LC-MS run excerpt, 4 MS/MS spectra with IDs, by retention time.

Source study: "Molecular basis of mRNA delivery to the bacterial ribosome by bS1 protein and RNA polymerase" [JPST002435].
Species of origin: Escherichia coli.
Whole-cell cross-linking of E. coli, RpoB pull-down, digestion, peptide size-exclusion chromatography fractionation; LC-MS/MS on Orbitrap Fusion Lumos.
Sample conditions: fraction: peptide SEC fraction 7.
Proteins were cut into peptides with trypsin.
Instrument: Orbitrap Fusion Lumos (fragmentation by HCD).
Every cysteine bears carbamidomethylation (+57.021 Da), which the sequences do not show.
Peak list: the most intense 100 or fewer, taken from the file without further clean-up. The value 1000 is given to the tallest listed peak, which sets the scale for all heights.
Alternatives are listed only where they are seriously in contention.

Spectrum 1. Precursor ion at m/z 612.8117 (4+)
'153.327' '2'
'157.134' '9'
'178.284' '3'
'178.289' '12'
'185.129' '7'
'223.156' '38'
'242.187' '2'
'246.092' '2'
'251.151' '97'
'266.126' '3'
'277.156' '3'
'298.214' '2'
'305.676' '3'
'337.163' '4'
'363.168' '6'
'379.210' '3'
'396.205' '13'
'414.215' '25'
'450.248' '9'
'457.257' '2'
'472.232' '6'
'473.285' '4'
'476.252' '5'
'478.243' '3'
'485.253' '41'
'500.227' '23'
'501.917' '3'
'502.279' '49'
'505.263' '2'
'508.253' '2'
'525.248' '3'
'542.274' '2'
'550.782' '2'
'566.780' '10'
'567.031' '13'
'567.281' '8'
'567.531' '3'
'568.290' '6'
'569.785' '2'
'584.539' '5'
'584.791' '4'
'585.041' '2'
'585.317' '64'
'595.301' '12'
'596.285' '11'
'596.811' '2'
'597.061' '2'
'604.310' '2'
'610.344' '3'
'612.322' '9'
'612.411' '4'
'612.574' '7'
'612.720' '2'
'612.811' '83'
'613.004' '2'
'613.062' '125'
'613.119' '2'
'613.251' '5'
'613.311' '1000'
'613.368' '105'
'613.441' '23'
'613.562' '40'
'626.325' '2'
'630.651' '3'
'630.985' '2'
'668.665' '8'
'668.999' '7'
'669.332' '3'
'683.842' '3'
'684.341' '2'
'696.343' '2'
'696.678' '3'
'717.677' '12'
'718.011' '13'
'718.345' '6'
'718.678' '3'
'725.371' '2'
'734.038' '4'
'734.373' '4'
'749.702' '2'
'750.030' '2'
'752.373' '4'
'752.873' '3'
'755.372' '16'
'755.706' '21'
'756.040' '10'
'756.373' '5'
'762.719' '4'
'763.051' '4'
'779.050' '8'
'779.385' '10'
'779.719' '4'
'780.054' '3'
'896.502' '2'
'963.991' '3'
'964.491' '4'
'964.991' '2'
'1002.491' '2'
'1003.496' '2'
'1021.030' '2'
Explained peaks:
* 473.285 = y5
* 610.344 = y6
* 305.676 = y6++
* 725.371 = y7
* 505.263 = y10++
* 569.785 = y11++
* 626.325 = y12++
* 683.842 = y13++
* 752.373 = y14++
* 501.917 = y14+++
* 630.651 = y17+++
* 1002.491 = y18++
* 668.665 = y18+++
* 717.677 = y19+++
* 755.372 = y20+++
* 566.780 = y20++++
* 779.050 = y21+++
* 584.539 = y21++++
* 185.129 = b2
* 298.214 = b3
* 157.134 = a2
* 596.811 = precursor-CH4SO++++
* 612.811 = precursor++++
* 567.031 = y20++++ isotope
* 567.281 = y20++++ 2nd isotope
* 567.531 = y20++++ 3rd isotope
* 584.791 = y21++++ isotope
* 585.041 = y21++++ 2nd isotope
* 597.061 = precursor-CH4SO++++ isotope
* 613.062 = precursor++++ isotope
* 630.985 = y17+++ isotope
* 668.999 = y18+++ isotope
* 669.332 = y18+++ 2nd isotope
* 684.341 = y13++ isotope
* 718.011 = y19+++ isotope
* 718.345 = y19+++ 2nd isotope
* 718.678 = y19+++ 3rd isotope
* 752.873 = y14++ isotope
* 755.706 = y20+++ isotope
* 756.040 = y20+++ 2nd isotope
* 756.373 = y20+++ 3rd isotope
* 779.385 = y21+++ isotope
* 779.719 = y21+++ 2nd isotope
* 780.054 = y21+++ 3rd isotope
Likeliest peptide: LALM(+15.99)NCLLHDIEGNLDHGGAIR (near certain)

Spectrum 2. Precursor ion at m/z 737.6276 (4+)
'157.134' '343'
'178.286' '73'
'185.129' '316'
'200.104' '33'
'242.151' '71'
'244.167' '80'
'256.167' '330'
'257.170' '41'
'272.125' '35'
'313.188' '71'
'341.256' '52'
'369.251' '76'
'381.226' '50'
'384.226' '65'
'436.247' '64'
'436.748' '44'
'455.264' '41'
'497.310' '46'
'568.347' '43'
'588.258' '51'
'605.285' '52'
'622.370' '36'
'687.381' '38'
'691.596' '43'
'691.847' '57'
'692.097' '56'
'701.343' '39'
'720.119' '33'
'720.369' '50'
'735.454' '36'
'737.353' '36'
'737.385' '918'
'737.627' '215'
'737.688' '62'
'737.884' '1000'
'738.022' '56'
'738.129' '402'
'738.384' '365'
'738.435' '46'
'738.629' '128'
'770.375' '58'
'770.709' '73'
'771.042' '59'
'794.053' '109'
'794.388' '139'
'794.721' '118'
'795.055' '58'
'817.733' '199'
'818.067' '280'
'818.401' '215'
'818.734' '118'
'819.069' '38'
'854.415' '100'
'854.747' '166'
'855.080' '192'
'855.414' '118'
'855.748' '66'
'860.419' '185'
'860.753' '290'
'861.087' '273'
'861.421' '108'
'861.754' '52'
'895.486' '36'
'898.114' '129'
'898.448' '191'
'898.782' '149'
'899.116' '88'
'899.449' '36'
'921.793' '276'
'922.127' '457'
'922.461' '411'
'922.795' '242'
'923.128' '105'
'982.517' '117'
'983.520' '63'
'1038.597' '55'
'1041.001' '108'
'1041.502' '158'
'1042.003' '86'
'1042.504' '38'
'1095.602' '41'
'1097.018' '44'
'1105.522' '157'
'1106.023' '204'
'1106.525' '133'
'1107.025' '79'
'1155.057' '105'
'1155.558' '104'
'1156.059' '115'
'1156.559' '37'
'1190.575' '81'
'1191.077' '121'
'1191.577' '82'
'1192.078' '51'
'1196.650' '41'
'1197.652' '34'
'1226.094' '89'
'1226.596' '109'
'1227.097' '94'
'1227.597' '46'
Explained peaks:
* 244.167 = y2
* 381.226 = y3
* 622.370 = y5
* 735.454 = y6
* 895.486 = y7
* 982.517 = y8
* 1095.602 = y9
* 1196.650 = y10
* 1041.001 = y17++
* 1105.522 = y18++
* 1155.057 = y19++
* 770.375 = y19+++
* 1190.575 = y20++
* 794.053 = y20+++
* 1226.094 = y21++
* 817.733 = y21+++
* 860.419 = y22+++
* 898.114 = y23+++
* 921.793 = y24+++
* 691.596 = y24++++
* 185.129 = b2
* 256.167 = b3
* 369.251 = b4
* 497.310 = b5
* 568.347 = b6
* 1097.018 = y18-NH3++
* 157.134 = a2
* 341.256 = a4
* 737.627 = precursor++++
* 200.104 = QA internal
* 242.151 = LQ internal
* 313.188 = ALQ internal
* 384.226 = ALQA internal
* 257.170 = b3 isotope
* 691.847 = y24++++ isotope
* 692.097 = y24++++ 2nd isotope
* 770.709 = y19+++ isotope
* 771.042 = y19+++ 2nd isotope
* 794.388 = y20+++ isotope
* 794.721 = y20+++ 2nd isotope
* 795.055 = y20+++ 3rd isotope
* 818.067 = y21+++ isotope
* 818.401 = y21+++ 2nd isotope
* 818.734 = y21+++ 3rd isotope
* 860.753 = y22+++ isotope
* 861.087 = y22+++ 2nd isotope
* 861.421 = y22+++ 3rd isotope
* 898.448 = y23+++ isotope
* 898.782 = y23+++ 2nd isotope
* 899.116 = y23+++ 3rd isotope
* 922.127 = y24+++ isotope
* 922.461 = y24+++ 2nd isotope
* 922.795 = y24+++ 3rd isotope
* 983.520 = y8 isotope
* 1041.502 = y17++ isotope
* 1042.003 = y17++ 2nd isotope
* 1042.504 = y17++ 3rd isotope
* 1106.023 = y18++ isotope
* 1106.525 = y18++ 2nd isotope
* 1107.025 = y18++ 3rd isotope
* 1155.558 = y19++ isotope
* 1156.059 = y19++ 2nd isotope
* 1156.559 = y19++ 3rd isotope
* 1191.077 = y20++ isotope
* 1191.577 = y20++ 2nd isotope
* 1192.078 = y20++ 3rd isotope
* 1197.652 = y10 isotope
* 1226.596 = y21++ isotope
* 1227.097 = y21++ 2nd isotope
* 1227.597 = y21++ 3rd isotope
Likeliest peptide: ALALQAAVEGCVNHMWTISCLQLHPK (near certain)

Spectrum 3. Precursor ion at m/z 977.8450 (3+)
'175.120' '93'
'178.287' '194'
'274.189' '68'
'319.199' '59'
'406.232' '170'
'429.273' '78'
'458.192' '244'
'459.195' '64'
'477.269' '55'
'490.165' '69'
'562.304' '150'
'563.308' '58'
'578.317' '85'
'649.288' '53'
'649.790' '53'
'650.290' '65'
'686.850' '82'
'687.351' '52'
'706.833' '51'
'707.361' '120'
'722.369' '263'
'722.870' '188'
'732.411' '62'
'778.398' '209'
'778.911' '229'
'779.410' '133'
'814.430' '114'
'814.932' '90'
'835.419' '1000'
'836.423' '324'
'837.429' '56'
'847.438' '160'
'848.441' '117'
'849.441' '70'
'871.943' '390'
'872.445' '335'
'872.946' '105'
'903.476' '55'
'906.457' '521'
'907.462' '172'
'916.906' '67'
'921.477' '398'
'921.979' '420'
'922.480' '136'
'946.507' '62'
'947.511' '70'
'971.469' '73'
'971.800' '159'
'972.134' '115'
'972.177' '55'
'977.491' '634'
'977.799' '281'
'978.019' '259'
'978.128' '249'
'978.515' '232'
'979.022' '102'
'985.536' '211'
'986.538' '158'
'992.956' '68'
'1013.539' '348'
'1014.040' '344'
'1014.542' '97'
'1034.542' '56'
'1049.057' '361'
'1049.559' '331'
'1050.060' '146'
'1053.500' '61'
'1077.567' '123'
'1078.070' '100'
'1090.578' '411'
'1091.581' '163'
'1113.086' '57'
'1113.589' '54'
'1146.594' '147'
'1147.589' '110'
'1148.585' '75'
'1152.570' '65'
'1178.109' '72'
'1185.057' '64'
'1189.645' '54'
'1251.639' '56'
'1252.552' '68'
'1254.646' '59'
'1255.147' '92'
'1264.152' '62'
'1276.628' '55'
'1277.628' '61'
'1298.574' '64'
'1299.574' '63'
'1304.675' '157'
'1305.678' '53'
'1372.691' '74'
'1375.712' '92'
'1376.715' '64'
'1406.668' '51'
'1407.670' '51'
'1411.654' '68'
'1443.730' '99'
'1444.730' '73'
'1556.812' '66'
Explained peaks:
* 319.199 = y3
* 406.232 = y4
* 477.269 = y5
* 578.317 = y6
* 707.361 = y7
* 778.398 = y8
* 835.419 = y9
* 906.457 = y10
* 1090.578 = y12
* 1189.645 = y13
* 1304.675 = y14
* 1375.712 = y15
* 1146.594 = b11
* 1372.691 = b13
* 686.850 = b13++
* 1443.730 = b14
* 722.369 = b14++
* 1556.812 = b15
* 778.911 = b15++
* 814.430 = b16++
* 871.943 = b17++
* 921.477 = b18++
* 1013.539 = b20++
* 1049.057 = b21++
* 1077.567 = b22++
* 1113.086 = b23++
* 1254.646 = b26-H2O++
* 687.351 = b13++ isotope
* 722.870 = b14++ isotope
* 779.410 = b15++ isotope
* 814.932 = b16++ isotope
* 836.423 = y9 isotope
* 837.429 = y9 2nd isotope
* 872.445 = b17++ isotope
* 872.946 = b17++ 2nd isotope
* 907.462 = y10 isotope
* 921.979 = b18++ isotope
* 922.480 = b18++ 2nd isotope
* 1014.040 = b20++ isotope
* 1014.542 = b20++ 2nd isotope
* 1049.559 = b21++ isotope
* 1050.060 = b21++ 2nd isotope
* 1078.070 = b22++ isotope
* 1091.581 = y12 isotope
* 1113.589 = b23++ isotope
* 1147.589 = b11 isotope
* 1148.585 = b11 2nd isotope
* 1255.147 = b26-H2O++ isotope
* 1305.678 = y14 isotope
* 1376.715 = y15 isotope
* 1444.730 = b14 isotope
Likeliest peptide: AGYSLVVADRNPEAIADVIAAGAETASTAK (near certain)

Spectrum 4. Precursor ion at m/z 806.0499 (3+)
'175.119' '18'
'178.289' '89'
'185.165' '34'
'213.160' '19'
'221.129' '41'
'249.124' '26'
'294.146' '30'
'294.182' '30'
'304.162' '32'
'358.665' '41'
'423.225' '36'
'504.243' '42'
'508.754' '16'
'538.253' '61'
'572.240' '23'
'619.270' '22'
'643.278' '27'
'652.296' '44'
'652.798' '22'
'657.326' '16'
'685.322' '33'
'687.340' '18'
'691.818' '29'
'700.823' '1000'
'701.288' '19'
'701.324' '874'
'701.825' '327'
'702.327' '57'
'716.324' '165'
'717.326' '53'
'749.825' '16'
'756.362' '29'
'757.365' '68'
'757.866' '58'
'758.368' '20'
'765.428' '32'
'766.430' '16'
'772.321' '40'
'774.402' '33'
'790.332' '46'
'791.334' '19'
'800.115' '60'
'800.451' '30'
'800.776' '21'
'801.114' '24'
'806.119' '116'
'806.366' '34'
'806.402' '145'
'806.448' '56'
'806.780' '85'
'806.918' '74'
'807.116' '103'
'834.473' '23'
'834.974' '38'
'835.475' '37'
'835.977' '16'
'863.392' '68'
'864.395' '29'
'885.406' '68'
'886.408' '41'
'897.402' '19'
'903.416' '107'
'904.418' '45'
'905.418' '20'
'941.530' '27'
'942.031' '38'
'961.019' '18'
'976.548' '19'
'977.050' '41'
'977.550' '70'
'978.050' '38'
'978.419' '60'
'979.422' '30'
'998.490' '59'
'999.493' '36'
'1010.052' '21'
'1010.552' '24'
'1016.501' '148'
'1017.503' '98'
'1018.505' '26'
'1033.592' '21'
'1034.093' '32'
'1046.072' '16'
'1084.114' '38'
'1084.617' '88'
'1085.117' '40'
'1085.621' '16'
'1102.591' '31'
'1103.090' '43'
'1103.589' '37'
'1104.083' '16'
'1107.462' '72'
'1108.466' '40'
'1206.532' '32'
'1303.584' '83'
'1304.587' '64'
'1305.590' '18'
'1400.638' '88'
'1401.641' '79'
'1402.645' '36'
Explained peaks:
* 175.119 = y1
* 304.162 = y2
* 504.243 = y4
* 619.270 = y5
* 716.324 = y6
* 358.665 = y6++
* 863.392 = y7
* 978.419 = y8
* 1107.462 = y9
* 1206.532 = y10
* 1303.584 = y11
* 652.296 = y11++
* 1400.638 = y12
* 700.823 = y12++
* 757.365 = y13++
* 790.332 = b7
* 903.416 = b8
* 1016.501 = b9
* 691.818 = y12-H2O++
* 572.240 = b5-H2O
* 701.288 = b6-H2O
* 772.321 = b7-H2O
* 885.406 = b8-H2O
* 998.490 = b9-H2O
* 294.182 = PPV internal
* 423.225 = PPVE internal
* 538.253 = PPVED internal
* 685.322 = PPVEDF internal
* 652.798 = y11++ isotope
* 701.324 = y12++ isotope
* 701.825 = y12++ 2nd isotope
* 702.327 = y12++ 3rd isotope
* 717.326 = y6 isotope
* 757.866 = y13++ isotope
* 758.368 = y13++ 2nd isotope
* 791.334 = b7 isotope
* 864.395 = y7 isotope
* 886.408 = b8-H2O isotope
* 904.418 = b8 isotope
* 905.418 = b8 2nd isotope
* 979.422 = y8 isotope
* 999.493 = b9-H2O isotope
* 1017.503 = b9 isotope
* 1018.505 = b9 2nd isotope
* 1108.466 = y9 isotope
* 1304.587 = y11 isotope
* 1305.590 = y11 2nd isotope
* 1401.641 = y12 isotope
* 1402.645 = y12 2nd isotope
Likeliest peptide: ESIMEEALLPPVEDFPDAEER (near certain)